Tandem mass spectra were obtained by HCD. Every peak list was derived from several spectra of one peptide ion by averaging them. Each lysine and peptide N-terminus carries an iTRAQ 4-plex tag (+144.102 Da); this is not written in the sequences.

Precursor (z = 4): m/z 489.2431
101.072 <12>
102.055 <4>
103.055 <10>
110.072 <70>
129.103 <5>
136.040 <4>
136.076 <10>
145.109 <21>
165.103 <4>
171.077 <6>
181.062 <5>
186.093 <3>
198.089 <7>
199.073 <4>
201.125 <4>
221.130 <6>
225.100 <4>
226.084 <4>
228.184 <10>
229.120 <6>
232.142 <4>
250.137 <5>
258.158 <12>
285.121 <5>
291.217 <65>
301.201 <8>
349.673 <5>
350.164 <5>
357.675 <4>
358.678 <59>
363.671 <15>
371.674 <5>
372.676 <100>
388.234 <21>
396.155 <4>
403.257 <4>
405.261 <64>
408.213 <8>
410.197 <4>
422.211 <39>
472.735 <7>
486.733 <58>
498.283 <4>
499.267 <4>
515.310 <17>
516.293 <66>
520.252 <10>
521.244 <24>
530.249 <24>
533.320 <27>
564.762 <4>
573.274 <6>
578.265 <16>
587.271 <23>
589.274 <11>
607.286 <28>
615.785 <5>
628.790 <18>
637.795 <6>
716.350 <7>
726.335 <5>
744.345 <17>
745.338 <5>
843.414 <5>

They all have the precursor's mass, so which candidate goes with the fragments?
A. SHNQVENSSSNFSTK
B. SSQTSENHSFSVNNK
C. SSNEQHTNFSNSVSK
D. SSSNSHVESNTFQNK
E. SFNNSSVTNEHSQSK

SSSNSHVESNTFQNK, option D. How many b and y ions match? 2 for A, 3 for B, 3 for C, 14 for D and 3 for E.

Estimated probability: 99%
Peak assignments: b6++ = 372.676, imm H = 110.072, y3-NH3 = 516.293, y1 = 291.217, y2 = 405.261, b8++ = 486.733, b7++ = 422.211, b5 = 607.286, y3 = 533.320, b9-H2O++ = 521.244, b9++ = 530.249, b10++ = 587.271, y2-NH3 = 388.234, whole tag = 145.109, b11-H2O++ = 628.790, y3-H2O = 515.310, b6 = 744.345, b10-H2O++ = 578.265, b6-H2O++ = 363.671, imm Q = 101.072, b5-H2O = 589.274, b4 = 520.252, a6 = 716.350, int VE = 229.120, b11++ = 637.795, b7 = 843.414, b6-H2O = 726.335, b6 iso1 = 745.338, int SH = 225.100, b1 = 232.142, int VE-CO = 201.125, imm E = 102.055